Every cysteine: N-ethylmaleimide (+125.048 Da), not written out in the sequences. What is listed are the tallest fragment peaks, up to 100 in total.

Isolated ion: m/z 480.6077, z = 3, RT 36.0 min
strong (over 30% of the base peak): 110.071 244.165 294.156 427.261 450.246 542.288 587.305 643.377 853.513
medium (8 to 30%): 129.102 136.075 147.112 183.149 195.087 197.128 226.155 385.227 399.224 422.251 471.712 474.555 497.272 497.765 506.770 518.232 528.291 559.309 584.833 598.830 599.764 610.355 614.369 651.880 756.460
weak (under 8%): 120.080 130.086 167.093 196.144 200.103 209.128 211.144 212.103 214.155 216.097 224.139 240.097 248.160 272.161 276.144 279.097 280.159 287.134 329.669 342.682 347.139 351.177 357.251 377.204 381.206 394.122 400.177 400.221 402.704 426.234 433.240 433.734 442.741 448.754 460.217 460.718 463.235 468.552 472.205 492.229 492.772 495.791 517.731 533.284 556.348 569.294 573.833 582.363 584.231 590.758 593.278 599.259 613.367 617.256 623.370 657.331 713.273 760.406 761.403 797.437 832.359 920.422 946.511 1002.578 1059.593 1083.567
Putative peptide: HGVGVHPISQALPK
Assignment confidence: 0.99
Mods: none
Elemental formula: C65H106N20O17
Precursor error: -2.2 ppm
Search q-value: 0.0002
Observed mass: 1438.801 Da
Explained peaks: 110.071 is immonium H | 129.102 is y1-H2O | 130.086 is y1-NH3 | 147.112 is y1 | 167.093 is a2 | 183.149 is internal PI-CO | 195.087 is b2 | 200.103 is internal QA | 211.144 is internal PI | 216.097 is internal SQ | 226.155 is y2-H2O | 244.165 is y2 | 276.144 is b3-H2O | 287.134 is internal SQA | 294.156 is b3 | 342.682 is b7^2 | 351.177 is b4 | 357.251 is y3 | 399.224 is b8^2 | 400.221 is internal ISQA | 422.251 is a5 | 426.234 is internal PISQ | 427.261 is y8^2 | 433.734 is b9-H2O^2 | 442.741 is b9^2 | 450.246 is b5 | 495.791 is y9^2 | 497.272 is internal PISQA | 497.765 is b10-H2O^2 | 506.770 is b10^2 | 533.284 is b11-H2O^2 | 542.288 is b11^2 | 556.348 is y5 | 559.309 is a6 | 569.294 is b6-H2O | 573.833 is y11^2 | 587.305 is b6 | 598.830 is b12^2 | 610.355 is internal PISQAL | 614.369 is y12-H2O^2 | 623.370 is y12^2 | 643.377 is y6 | 651.880 is y13^2 | 756.460 is y7 | 797.437 is b8 | 853.513 is y8 | 1083.567 is b11

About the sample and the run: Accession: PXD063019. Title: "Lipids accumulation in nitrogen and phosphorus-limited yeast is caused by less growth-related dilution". The study covers Yarrowia lipolytica and Rhodotorula toruloides. The sample: strain: IFO0880; material: cells; method: label-free data-dependent acquisition, Orbitrap Fusion Lumos. Enzymatic digestion was performed using trypsin. Ions fragmented via HCD.